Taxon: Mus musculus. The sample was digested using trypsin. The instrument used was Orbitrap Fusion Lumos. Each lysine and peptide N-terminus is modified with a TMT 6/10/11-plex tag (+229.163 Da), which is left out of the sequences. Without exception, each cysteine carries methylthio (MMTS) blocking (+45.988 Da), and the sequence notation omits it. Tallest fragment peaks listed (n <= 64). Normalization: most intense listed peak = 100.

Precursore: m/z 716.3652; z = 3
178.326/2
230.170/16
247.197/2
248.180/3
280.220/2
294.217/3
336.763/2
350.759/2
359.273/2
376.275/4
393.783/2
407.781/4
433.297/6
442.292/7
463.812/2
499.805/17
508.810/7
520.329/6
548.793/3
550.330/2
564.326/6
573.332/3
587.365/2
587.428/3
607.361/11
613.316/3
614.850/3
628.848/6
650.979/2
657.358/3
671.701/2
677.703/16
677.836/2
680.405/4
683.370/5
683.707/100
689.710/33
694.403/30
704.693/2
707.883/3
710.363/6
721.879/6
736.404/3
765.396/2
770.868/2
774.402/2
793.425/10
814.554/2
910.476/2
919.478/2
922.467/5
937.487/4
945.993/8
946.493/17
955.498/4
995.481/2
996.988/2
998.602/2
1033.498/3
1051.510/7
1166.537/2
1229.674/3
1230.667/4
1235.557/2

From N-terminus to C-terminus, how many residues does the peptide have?
13 residues long.

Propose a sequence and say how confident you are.
KLNS[Phospho]DEEGESSGK
Match confidence: 99%

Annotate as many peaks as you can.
{"683.71": "prec-H3PO4 3+", "499.81": "b5-H3PO4 2+", "230.17": "whole tag", "607.36": "y4", "793.43": "y6", "1051.51": "y8", "442.29": "b4-H3PO4 2+", "721.88": "b9-H3PO4 2+", "433.30": "y2", "564.33": "b6-H3PO4 2+", "710.36": "prec-H2O 3+", "520.33": "y3", "628.85": "b7-H3PO4 2+", "922.47": "y7", "407.78": "b3 2+", "376.28": "y1", "1033.50": "y8-H2O", "657.36": "b8-H3PO4 2+", "548.79": "b5 2+", "736.40": "y5", "294.22": "b1 2+", "613.32": "b6 2+", "587.43": "b1", "677.84": "b7 2+", "1166.54": "y9", "765.40": "b10-H3PO4 2+", "814.55": "b3", "1235.56": "y10-H3PO4", "350.76": "b2 2+", "998.60": "b5-H3PO4", "770.87": "b9 2+"}

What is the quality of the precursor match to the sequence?
The deviation from the calculated m/z of 716.3661 is -1.2 ppm.

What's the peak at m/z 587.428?
At m/z 587.428: b1, corresponding to the first residue (K), charge 1+.

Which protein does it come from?
RNA polymerase-associated protein LEO1 (Leo1, Q5XJE5), residues 628 to 640.

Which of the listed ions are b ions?
b1, b2, b3, b5, b6, b7 and b9.